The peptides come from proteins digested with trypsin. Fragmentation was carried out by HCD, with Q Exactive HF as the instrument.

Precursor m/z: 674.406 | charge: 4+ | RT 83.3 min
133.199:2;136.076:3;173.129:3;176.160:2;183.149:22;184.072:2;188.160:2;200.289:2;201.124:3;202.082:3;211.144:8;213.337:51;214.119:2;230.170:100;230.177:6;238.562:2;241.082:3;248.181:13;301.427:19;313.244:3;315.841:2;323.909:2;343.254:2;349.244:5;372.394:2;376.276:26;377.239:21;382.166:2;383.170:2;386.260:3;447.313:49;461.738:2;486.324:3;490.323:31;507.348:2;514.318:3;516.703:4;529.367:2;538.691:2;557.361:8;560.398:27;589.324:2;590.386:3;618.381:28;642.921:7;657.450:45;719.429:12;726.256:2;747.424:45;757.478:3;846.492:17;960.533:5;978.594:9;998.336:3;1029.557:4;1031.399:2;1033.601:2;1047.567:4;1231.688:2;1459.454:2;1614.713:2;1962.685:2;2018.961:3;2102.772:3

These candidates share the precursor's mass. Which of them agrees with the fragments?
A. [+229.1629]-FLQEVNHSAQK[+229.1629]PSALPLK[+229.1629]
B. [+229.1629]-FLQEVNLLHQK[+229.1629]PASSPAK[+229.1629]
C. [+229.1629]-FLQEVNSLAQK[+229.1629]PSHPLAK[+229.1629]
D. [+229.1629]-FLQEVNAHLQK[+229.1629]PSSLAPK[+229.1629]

C, namely [+229.1629]-FLQEVNSLAQK[+229.1629]PSHPLAK[+229.1629]. Series b and y, matched ions: 7 for A, 8 for B, 13 for C and 8 for D.

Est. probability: 99%
Ion assignments: 173.129: internal-SL-CO | 183.149: internal-PL-CO | 184.072: internal-NS-H2O | 201.124: internal-SL | 202.082: internal-NS | 211.144: internal-PL | 214.119: internal-VN | 230.170: cleaved tag | 349.244: a1 | 376.276: y1 | 377.239: b1 | 447.313: y2 | 486.324: internal-QK[+229.1629] | 490.323: b2 | 557.361: internal-AQK[+229.1629] | 560.398: y3 | 590.386: a3 | 618.381: b3 | 657.450: y4 | 719.429: a4 | 747.424: b4 | 846.492: b5 | 960.533: b6 | 978.594: y7 | 1029.557: b7-H2O | 1047.567: b7 | 1231.688: b9